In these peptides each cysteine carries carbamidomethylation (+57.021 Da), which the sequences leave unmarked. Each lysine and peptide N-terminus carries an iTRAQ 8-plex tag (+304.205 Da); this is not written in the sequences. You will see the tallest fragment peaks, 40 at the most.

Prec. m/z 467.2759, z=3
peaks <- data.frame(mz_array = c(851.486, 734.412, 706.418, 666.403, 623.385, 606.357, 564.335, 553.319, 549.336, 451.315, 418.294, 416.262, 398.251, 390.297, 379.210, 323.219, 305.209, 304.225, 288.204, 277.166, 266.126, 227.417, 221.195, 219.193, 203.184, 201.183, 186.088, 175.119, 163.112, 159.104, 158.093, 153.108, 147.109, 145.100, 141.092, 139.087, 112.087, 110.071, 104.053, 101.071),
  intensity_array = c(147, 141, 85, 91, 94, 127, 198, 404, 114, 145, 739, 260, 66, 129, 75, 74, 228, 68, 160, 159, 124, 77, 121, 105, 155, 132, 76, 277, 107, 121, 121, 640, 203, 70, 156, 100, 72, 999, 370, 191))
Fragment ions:
mz,ion
175.119,y1
288.204,y2
416.262,y3
553.319,y4
277.166,y4 2+
666.403,y5
851.486,y7
418.294,b1
549.336,b2
606.357,b3
734.412,b4
158.093,y1-NH3
398.251,y3-H2O
390.297,a1
706.418,a4
186.088,int GQ
266.126,int HQ
379.210,int QIH
101.071,immonium Q
104.053,immonium M
110.071,immonium H
112.087,immonium R-NH3
Possible peptides:
  LMGQIHQLR - very high, 99%
Mods: only the fixed ones; Formula: C54[13C]7H106N19[15N]O15S; Error: -1.0 ppm; Share of listed intensity explained: 64%; Bonds covered: 8 of 8; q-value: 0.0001; Observed mass: 1398.806 Da; Order not shown by the fragments: none

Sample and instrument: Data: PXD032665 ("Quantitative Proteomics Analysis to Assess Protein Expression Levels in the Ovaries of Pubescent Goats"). Derived from Capra hircus. Experimental condition: strain: Anhui white goat; material: ovary; itraq mix: prepubertal and pubertal ovaries. Enzyme: trypsin. The peptides were measured on Q Exactive HF.